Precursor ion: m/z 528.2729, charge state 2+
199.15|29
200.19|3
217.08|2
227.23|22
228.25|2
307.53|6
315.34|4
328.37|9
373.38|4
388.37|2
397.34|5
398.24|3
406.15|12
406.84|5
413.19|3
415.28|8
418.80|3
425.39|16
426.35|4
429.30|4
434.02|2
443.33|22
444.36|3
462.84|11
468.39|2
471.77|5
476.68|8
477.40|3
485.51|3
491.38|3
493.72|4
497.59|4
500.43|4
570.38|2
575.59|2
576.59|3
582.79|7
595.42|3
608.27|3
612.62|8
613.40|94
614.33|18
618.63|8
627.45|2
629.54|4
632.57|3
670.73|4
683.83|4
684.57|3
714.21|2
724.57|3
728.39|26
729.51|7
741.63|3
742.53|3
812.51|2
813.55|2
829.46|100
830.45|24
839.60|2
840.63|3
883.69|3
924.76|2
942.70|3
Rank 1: LLTDPSNC(cam)K(+8)
Probability correct: 0.99
Chemical formula: C37[13C]6H74N10[15N]2O16S; Calculated mass: 1054.5208 Da; Precursor error: +9.8 ppm; Backbone bonds with an ion: 5 of 8; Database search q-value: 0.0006; From protein: Methylcytosine dioxygenase TET1 (Tet1, Q3URK3); Location: 778-786; Organism: Mus musculus
Fragment annotation:
199.15	a2+
227.23	b2+
315.34	y2+
328.37	b3+
425.39	b4-H2O+
426.35	b4-H2O+ M+1
429.30	y3+
443.33	b4+
444.36	b4+ M+1
462.84	y8-H2O++
595.42	y5-H2O+
613.40	y5+
614.33	y5+ M+1
627.45	b6+
728.39	y6+
729.51	y6+ M+1
812.51	y7-NH3+
829.46	y7+
830.45	y7+ M+1

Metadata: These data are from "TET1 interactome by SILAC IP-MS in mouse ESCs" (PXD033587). organism=Mus musculus. The study asks whether TET1 has catalytic activity-independent functions at bivalent genes in mouse embryonic stem cells by mapping its protein interactome. FLAG-tagged TET1 immunoprecipitates were compared with empty-vector immunoprecipitates by SILAC, in two label-swapped biological replicates. Recorded for this sample: material: embryonic stem cells; silac mix: empty vector IP (light) vs Tet1 FLAG IP (heavy). Proteins were proteolysed with trypsin. Fragmentation: CID; instrument: LTQ Orbitrap Velos. Fragment tolerance: 0.5 m/z.